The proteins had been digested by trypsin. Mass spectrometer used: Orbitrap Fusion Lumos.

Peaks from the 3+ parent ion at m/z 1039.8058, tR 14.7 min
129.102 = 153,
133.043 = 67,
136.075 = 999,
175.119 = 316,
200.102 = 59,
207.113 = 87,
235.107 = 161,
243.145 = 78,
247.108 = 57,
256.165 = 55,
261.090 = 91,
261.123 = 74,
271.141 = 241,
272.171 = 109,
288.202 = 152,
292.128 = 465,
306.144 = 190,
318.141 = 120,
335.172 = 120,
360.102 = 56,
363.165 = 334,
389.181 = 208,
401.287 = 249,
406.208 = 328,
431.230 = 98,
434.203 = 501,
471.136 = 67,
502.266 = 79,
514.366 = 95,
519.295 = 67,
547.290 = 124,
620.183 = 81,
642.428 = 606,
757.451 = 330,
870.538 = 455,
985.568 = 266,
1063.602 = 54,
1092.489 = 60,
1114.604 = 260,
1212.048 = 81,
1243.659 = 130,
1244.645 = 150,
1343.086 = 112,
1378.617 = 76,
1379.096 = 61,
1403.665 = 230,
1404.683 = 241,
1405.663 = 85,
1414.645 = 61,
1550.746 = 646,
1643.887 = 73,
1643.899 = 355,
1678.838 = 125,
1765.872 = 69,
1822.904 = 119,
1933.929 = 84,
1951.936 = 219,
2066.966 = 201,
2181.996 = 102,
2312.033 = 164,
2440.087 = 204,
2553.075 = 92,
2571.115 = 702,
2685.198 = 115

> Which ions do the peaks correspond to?
136.075 -> imm. Y, 2571.115 -> y21, 1550.746 -> y12, 642.428 -> y5, 434.203 -> b5, 292.128 -> b3, 870.538 -> y7, 363.165 -> b4, 757.451 -> y6, 406.208 -> a5, 175.119 -> y1, 985.568 -> y8, 1114.604 -> y9, 401.287 -> y3, 1951.936 -> y16, 2440.087 -> y20, 2066.966 -> y17, 306.144 -> internal AYA, 235.107 -> internal AY, 288.202 -> y2, 1243.659 -> y10, 1678.838 -> y13, 547.290 -> b6, 335.172 -> a4, 1822.904 -> y15, 2181.996 -> y18, 514.366 -> y4, 261.090 -> internal ME, 207.113 -> internal AY-28, 1933.929 -> y16-18, 1765.872 -> y14, 133.043 -> imm. C(cam), 360.102 -> internal EDD, 256.165 -> internal AAI

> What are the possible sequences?
GAYAAIMEEDDEGSKFC(cam)EEDIDQILLR (very high, 99%)

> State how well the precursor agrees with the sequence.
Referenced to the computed m/z of 1039.8058, the error is 0.0 ppm.

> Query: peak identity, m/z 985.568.
Ion y8 is the peak at m/z 985.568: the last 8 residues (DIDQILLR), charge 1+.

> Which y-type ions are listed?
y1, y2, y3, y4, y5, y6, y7, y8, y9, y10, y12, y13, y14, y15, y16, y17, y18, y20 and y21.